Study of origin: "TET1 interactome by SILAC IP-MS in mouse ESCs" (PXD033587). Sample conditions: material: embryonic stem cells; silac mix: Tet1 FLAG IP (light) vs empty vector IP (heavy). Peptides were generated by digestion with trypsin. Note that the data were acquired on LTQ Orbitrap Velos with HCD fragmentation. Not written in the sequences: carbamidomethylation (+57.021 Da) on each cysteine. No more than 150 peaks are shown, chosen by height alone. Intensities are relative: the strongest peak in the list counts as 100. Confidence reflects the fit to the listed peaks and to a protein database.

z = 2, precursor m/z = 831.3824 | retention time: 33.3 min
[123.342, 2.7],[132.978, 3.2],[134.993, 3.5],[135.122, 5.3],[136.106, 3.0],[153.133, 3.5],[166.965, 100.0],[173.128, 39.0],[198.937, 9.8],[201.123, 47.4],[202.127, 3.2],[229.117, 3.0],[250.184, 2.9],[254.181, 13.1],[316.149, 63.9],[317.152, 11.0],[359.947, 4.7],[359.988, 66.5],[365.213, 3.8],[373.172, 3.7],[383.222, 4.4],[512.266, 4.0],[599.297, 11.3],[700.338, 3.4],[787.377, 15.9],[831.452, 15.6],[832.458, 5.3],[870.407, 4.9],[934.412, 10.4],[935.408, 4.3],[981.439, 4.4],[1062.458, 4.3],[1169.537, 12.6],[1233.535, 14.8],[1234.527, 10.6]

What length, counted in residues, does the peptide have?
It contains 15 residues.

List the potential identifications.
SLDIGNQM(+15.99)STSEETK(+6.02)
Estimated confidence: firm, 99%

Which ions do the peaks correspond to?
153.133 is y1, 254.181 is y2, 383.222 is y3, 512.266 is y4, 599.297 is y5, 700.338 is y6, 787.377 is y7, 934.412 is y8, 1233.535 is y11, 201.123 is b2, 316.149 is b3, 135.122 is y1-H2O, 136.106 is y1-NH3, 365.213 is y3-H2O, 870.407 is y8-CH4SO, 1169.537 is y11-CH4SO, 173.128 is a2, 229.117 is LD internal, 202.127 is b2 13C, 317.152 is b3 13C, 935.408 is y8 13C

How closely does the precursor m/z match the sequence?
The error is -3.3 ppm, given a calculated m/z of 831.3851.

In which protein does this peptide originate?
SCY1-like protein 2 (Scyl2, Q8CFE4), residues 622 to 636.